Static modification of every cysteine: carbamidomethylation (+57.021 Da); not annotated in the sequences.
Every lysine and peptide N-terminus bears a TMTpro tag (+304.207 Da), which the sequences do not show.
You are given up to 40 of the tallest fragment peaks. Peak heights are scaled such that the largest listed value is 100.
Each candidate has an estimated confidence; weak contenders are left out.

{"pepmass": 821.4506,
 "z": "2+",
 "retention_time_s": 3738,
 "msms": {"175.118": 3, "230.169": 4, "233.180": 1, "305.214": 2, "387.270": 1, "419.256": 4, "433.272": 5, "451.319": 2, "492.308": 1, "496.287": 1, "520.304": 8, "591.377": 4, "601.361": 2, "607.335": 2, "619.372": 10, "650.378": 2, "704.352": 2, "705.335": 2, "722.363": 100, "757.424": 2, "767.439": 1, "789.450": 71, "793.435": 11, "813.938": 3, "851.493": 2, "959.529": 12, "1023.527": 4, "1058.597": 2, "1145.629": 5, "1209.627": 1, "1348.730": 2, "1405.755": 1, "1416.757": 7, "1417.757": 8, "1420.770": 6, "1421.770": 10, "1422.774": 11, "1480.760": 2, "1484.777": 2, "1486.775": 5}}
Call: QSVPYGM[+15.9949]ATVIR
Conf.: high, 90%
Elemental formula: C66[13C]7H121N17[15N]2O21S; Monoisotopic mass: 1640.8881 Da; Precursor mass error: -0.9 ppm; Bond coverage: 5 of 11; Protein's organism: Homo sapiens; Residues whose order the peaks leave open: P4-T9, V10-I11
Identified fragments:
y1: 175.118
y3: 387.270
y9: 1023.527
y11: 1209.627
b1: 433.272
b2: 520.304
b3: 619.372
y9-CH4SO: 959.529
y10-CH4SO: 1058.597
y11-CH4SO: 1145.629
b3-H2O: 601.361
a2: 492.308
a3: 591.377
precursor-CH4SO²⁺: 789.450
intact tag: 305.214

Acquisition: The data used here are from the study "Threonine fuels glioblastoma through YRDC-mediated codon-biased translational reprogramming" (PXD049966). The sample was sourced from Homo sapiens. Recorded for this sample: strain: GSC456; material: glioblastoma stem cells; health: glioblastoma; fraction: 04. Peptides were generated by digestion with trypsin. MS/MS on Orbitrap Fusion Lumos, fragmentation by HCD.